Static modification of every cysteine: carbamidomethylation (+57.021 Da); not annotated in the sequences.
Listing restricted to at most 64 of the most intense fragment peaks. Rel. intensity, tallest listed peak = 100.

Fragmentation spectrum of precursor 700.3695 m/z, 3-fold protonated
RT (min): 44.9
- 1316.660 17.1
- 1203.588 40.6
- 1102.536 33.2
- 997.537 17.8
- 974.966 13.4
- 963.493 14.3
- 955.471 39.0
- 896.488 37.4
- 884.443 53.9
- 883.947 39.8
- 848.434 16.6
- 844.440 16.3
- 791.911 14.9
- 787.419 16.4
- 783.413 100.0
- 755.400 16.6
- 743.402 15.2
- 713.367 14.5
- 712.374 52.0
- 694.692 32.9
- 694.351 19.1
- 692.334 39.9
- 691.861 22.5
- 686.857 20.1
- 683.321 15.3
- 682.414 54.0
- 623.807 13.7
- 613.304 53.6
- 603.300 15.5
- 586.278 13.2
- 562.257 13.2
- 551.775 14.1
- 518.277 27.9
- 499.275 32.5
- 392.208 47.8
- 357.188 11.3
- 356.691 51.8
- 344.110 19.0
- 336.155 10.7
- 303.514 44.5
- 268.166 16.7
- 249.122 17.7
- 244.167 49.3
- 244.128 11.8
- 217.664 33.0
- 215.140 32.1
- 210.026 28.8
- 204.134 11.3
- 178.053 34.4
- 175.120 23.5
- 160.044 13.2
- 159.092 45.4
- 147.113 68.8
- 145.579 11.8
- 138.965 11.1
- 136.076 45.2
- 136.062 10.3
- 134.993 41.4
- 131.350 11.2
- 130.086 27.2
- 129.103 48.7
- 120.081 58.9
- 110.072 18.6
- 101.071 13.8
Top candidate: RPTGSNVAITFSNHVNAWK (good, 90%)
PTMs: none
Formula: C93H143N29O27
Calculated mass: 2098.0708 Da
Bond coverage: 11 of 18
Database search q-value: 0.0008
Protein match: Endo-1,4-beta-xylanase (KB449_22860, A0ABT6TLS2)
Residues: 162-180
Order not shown by the fragments: R1-G4, S5-N6, S12-V15
Fragment matches:
- 110.072: immonium H
- 120.081: immonium F
- 129.103: y1-18
- 130.086: y1-17
- 147.113: y1
- 159.092: immonium W
- 215.140: int. IT
- 249.122: int. TF
- 336.155: int. TFS
- 356.691: b7^2+
- 392.208: b8^2+
- 499.275: b10^2+
- 518.277: y4
- 551.775: y9^2+
- 613.304: b6
- 694.351: y12^2+
- 694.692: precursor-17^3+
- 712.374: b7
- 783.413: b8
- 791.911: y14-18^2+
- 844.440: y15^2+
- 848.434: b16^2+
- 883.947: b17^2+
- 884.443: b17^2+ isotope
- 896.488: b9
- 955.471: y8
- 963.493: y18-17^2+
- 997.537: b10
- 1102.536: y9
- 1203.588: y10
- 1316.660: y11

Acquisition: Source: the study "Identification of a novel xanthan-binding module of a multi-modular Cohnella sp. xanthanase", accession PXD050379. The sample analysed here came from Cohnella sp. Digestion: trypsin. Spectra were recorded on Q Exactive HF using HCD fragmentation.